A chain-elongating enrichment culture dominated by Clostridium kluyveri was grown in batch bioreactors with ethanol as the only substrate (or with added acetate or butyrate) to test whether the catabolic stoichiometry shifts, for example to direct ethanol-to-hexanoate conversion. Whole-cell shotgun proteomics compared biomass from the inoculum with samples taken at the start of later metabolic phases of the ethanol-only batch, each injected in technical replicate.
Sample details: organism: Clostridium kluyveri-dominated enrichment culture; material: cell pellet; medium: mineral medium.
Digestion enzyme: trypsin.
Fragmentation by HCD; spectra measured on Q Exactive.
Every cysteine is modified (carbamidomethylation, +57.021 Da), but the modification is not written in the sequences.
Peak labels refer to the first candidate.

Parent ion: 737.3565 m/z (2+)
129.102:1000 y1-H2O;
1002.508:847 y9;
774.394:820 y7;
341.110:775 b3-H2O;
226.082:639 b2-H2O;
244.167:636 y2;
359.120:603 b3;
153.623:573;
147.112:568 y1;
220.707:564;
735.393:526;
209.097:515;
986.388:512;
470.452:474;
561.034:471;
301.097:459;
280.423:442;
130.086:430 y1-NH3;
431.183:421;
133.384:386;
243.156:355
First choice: ENDIDLSDKEAPK
Certainty: 90%
PTMs: none | Cleavages seen: 5 of 12 | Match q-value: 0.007